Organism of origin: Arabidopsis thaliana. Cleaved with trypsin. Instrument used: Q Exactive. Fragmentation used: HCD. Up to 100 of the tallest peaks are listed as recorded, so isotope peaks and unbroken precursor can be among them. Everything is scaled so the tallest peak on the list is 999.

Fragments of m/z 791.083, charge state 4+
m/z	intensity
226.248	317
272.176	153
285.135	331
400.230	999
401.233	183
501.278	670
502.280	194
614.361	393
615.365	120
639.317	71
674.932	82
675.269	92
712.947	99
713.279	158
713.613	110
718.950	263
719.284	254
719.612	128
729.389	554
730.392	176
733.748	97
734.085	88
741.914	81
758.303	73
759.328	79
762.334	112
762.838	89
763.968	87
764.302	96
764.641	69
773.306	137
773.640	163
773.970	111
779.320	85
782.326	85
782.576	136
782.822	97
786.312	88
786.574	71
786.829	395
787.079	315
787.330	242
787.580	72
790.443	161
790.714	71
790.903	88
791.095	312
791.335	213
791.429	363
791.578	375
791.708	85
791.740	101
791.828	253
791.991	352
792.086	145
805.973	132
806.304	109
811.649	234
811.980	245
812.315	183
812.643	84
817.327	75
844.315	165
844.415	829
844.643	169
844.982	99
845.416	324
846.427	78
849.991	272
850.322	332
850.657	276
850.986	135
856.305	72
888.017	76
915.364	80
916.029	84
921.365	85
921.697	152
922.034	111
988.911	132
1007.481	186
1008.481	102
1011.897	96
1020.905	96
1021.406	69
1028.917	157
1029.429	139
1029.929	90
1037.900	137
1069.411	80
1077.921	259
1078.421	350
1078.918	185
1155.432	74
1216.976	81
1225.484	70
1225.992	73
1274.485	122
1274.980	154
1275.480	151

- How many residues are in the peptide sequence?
  A total of 26 residues.

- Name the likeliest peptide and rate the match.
  FHS[+79.9663]M[+15.9949]EKPQFDHQNSSGSNYDDLTPQR
Match confidence: very high
Alternative assignments: none

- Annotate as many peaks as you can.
  b2 285.135; y3 400.230; y3 M+1 401.233; y4 501.278; y4 M+1 502.280; y5 614.361; y5 M+1 615.365; b18^3+ 718.950; b18^3+ M+1 719.284; b18^3+ M+2 719.612; y6 729.389; y6 M+1 730.392; b19^3+ 773.306; b19^3+ M+1 773.640; b19^3+ M+2 773.970; parent-H2O^4+ 786.574; parent-NH3^4+ 786.829; parent-NH3^4+ M+1 787.079; parent-NH3^4+ M+2 787.330; parent-NH3^4+ M+3 787.580; b20^3+ 811.649; b20^3+ M+1 811.980; b20^3+ M+2 812.315; b20^3+ M+3 812.643; y7 844.415; y7 M+1 845.416; y7 M+2 846.427; b21^3+ 849.991; b21^3+ M+1 850.322; b21^3+ M+2 850.657; b21^3+ M+3 850.986; b6 856.305; b23^3+ 921.365; b23^3+ M+1 921.697; b23^3+ M+2 922.034; y8 1007.481; y8 M+1 1008.481; b17-H2O^2+ 1011.897; b17^2+ 1020.905; b17^2+ M+1 1021.406; b18^2+ 1077.921; b18^2+ M+1 1078.421; b18^2+ M+2 1078.918; b20^2+ 1216.976; b21-H3PO4^2+ 1225.484; b21-H3PO4^2+ M+1 1225.992; b21^2+ 1274.485; b21^2+ M+1 1274.980; b21^2+ M+2 1275.480

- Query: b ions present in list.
  b2, b6, b17, b18, b19, b20, b21 and b23.

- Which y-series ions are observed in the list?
  y3, y4, y5, y6, y7 and y8.

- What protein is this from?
  Regulator of Vps4 activity in the MVB pathway protein (ISTL1, F4HUX0), residues 512 to 537; the same sequence is also encoded elsewhere (other genes: 3).